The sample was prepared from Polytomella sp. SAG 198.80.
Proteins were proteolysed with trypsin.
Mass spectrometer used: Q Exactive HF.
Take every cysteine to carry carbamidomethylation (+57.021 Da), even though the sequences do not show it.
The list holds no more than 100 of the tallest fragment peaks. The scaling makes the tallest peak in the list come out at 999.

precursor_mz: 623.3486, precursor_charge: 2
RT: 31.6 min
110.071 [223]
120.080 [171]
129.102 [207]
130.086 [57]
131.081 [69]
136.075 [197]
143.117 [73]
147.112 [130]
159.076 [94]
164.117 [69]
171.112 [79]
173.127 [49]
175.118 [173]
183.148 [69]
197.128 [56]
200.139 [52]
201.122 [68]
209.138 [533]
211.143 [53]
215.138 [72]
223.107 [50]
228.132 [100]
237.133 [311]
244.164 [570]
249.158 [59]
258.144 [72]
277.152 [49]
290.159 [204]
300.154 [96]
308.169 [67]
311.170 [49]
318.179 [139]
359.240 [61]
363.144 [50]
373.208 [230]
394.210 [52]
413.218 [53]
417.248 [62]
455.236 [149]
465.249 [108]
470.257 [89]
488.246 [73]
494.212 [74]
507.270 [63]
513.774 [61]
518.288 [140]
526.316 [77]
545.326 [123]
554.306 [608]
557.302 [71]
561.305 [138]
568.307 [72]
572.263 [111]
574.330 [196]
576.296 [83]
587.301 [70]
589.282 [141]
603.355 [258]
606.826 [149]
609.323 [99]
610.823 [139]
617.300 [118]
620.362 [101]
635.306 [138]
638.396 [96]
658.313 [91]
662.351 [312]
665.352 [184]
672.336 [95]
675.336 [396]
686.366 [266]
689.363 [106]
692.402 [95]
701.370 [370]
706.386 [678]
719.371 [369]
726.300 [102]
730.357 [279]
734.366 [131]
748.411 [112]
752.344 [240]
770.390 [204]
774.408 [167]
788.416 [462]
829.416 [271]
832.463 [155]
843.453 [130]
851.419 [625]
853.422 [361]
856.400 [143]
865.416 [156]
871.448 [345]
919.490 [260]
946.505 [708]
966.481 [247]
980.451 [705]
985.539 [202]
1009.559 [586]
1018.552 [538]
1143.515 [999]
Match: HVAFVFSTLPK [0.99]
PTMs: none; Calculated mass: 1244.6917 Da; Intensity explained: 27%; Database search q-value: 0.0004; Source protein: NADH-ubiquinone oxidoreductase chain 2 (nad2, Q8LYW0); Stretches of unproven order: H1-V2, S7-L9
Annotated peaks: b5 (554.306); y9 (1009.559); y2 (244.164); a2 (209.138); b6 (701.370); b8-H2O (871.448); b2 (237.133); H immonium (110.071); y1-H2O (129.102); b3-H2O (290.159); b7-H2O (770.390); F immonium (120.080); b4 (455.236); VAF internal (318.179); y1 (147.112); y5 (545.326); AFVF internal (465.249); y6 (692.402); b3 (308.169); VAFV internal (417.248); y1-NH3 (130.086); FVF internal (394.210)